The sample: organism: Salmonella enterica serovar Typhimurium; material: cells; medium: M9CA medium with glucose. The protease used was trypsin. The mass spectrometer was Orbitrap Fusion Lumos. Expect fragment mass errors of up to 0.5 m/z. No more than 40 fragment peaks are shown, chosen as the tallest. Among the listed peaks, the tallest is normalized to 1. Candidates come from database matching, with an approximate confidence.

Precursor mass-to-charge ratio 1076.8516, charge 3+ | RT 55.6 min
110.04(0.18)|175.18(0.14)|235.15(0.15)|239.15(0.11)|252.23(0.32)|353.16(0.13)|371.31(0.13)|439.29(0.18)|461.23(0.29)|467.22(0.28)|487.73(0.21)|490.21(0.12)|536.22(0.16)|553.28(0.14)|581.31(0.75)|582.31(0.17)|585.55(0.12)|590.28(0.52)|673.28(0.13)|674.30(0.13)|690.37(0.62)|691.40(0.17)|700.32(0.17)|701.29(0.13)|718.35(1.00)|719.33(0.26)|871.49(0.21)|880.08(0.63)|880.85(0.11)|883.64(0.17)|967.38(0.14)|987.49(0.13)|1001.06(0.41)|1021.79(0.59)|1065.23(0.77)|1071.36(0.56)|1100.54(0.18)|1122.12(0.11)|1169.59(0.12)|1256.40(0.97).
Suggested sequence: VETHNHPTAISPWPGAATGSGGEIRDEGATGR, very likely, 90%
Modifications: none | Formula: C136H210N44O48 | Calculated monoisotopic mass: 3227.5344 Da | Matched intensity: 77% | Backbone bonds with an ion: 14 of 31 | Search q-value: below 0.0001
Peak assignments:
  110.04 immonium H
  175.18 y1
  353.16 y7 2+
  439.29 a4
  461.23 y5
  467.22 b4
  487.73 y9 2+
  553.28 a5
  581.31 b5
  582.31 b5 M+1
  590.28 y6
  690.37 b21 3+ or a6
  700.32 b6-H2O
  718.35 b6
  719.33 b6 M+1
  880.08 y19 2+
  883.64 y27 3+ or b17 2+
  967.38 y29 3+
  987.49 b9
  1001.06 y30 3+
  1021.79 y21 2+
  1065.23 y22 2+
  1100.54 b10
  1169.59 b11-H2O
  1256.40 y26 2+